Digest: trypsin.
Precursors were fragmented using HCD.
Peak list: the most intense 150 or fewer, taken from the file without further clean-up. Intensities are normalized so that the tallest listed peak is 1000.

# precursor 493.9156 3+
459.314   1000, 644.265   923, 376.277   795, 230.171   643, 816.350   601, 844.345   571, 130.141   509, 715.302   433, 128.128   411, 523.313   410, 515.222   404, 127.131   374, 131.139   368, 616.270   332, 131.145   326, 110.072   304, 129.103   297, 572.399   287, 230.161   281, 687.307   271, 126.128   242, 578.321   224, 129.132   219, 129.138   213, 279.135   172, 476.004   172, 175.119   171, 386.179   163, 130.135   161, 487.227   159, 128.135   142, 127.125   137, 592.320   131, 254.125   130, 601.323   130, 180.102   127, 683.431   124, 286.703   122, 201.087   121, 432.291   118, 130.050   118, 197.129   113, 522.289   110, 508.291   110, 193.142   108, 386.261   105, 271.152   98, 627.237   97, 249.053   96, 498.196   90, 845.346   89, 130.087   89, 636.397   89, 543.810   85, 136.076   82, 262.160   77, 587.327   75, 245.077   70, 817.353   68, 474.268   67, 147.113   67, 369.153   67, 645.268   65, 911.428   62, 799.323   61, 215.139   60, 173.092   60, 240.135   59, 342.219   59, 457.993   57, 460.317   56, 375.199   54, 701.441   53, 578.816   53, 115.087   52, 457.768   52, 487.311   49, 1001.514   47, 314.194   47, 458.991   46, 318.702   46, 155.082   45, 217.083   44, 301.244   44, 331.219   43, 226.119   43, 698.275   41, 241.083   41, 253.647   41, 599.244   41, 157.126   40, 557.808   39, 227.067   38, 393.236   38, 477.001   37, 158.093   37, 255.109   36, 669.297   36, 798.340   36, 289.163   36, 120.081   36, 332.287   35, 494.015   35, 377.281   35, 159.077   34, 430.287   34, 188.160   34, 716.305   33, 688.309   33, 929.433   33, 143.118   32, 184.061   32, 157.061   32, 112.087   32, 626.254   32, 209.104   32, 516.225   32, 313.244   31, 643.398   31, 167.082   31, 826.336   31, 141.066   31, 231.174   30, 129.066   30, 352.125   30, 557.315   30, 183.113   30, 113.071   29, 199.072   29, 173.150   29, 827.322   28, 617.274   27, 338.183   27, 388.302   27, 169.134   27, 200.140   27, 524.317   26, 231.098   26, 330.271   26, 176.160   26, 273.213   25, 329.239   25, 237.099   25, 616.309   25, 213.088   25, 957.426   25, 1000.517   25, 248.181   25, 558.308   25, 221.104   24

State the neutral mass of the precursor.
Mass (neutral) 1478.725 Da, computed as (m/z − 1.00728) × 3.

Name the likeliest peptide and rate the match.
1. NRDEEAELM[Oxidation]K[TMT6plex], probability 0.99

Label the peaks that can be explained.
459.314 -> y2-CH4SO; 644.265 -> b5; 376.277 -> y1; 230.171 -> cleaved tag; 816.350 -> a7; 844.345 -> b7; 130.141 -> reporter ion; 715.302 -> b6; 128.128 -> reporter ion; 523.313 -> y2; 515.222 -> b4; 127.131 -> reporter ion; 131.139 -> reporter ion; 616.270 -> a5; 131.145 -> reporter ion; 572.399 -> y3-CH4SO; 230.161 -> y2-CH4SO(2+); 687.307 -> a6; 126.128 -> reporter ion; 129.132 -> reporter ion; 129.138 -> reporter ion; 386.179 -> b3; 130.135 -> reporter ion; 487.227 -> a4; 128.135 -> reporter ion; 127.125 -> reporter ion; 254.125 -> b2-NH3; 286.703 -> y3-CH4SO(2+); 271.152 -> b2; 627.237 -> b5-NH3; 498.196 -> b4-NH3; 845.346 -> b7 iso1; 636.397 -> y3; 262.160 -> y2(2+); 817.353 -> a7 iso1; 369.153 -> b3-NH3; 645.268 -> b5 iso1; 460.317 -> y2-CH4SO iso1; 701.441 -> y4-CH4SO; 318.702 -> y3(2+); 698.275 -> b6-NH3; 253.647 -> y2-NH3(2+); 377.281 -> y1 iso1; 716.305 -> b6 iso1; 688.309 -> a6 iso1; 929.433 -> a8; 112.087 -> immonium R-NH3; 626.254 -> b5-H2O; 516.225 -> b4 iso1; 826.336 -> b7-H2O; 231.174 -> cleaved tag iso1; 827.322 -> b7-NH3; 617.274 -> a5 iso1; 524.317 -> y2 iso1; 957.426 -> b8

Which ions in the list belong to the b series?
b2, b3, b4, b5, b6, b7 and b8.